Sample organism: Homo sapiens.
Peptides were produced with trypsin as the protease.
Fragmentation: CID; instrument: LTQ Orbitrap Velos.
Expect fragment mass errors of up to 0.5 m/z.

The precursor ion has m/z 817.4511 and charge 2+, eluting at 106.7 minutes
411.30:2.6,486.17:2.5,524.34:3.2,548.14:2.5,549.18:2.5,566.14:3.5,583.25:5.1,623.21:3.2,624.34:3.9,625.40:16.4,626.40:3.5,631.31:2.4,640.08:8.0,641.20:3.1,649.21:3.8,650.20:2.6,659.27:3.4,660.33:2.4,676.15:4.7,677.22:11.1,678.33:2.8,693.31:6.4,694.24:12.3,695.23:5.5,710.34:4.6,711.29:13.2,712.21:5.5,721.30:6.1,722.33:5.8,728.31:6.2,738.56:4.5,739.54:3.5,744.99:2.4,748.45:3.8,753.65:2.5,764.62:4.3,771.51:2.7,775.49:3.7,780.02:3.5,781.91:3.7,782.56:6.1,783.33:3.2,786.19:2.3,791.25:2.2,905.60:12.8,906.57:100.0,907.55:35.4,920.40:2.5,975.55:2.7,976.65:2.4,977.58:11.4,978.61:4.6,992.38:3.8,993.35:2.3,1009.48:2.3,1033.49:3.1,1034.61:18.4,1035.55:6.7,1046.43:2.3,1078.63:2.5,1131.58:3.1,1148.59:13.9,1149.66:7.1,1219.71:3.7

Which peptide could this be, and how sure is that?
#1 GNENANGAPAITLLIR[Label:13C(6)15N(4)] (99%)

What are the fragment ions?
411.30	y3
524.34	y4
625.40	y5
738.56	y6
906.57	y8
977.58	y9
1034.61	y10
1148.59	y11
1219.71	y12
486.17	b5
728.31	b8
1009.48	b11
583.25	b6-17
710.34	b8-18
711.29	b8-17
992.38	b11-17
626.40	y5+i
712.21	b8-17+i
907.55	y8+i
978.61	y9+i
993.35	b11-17+i
1035.55	y10+i
1149.66	y11+i

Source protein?
FACT complex subunit SPT16 (SUPT16H, Q9Y5B9), residues 93 to 108.

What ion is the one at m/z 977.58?
The signal at m/z 977.58 corresponds to y9, namely the last 9 residues (APAITLLIR), charge 1+.

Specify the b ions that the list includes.
b5, b8 and b11.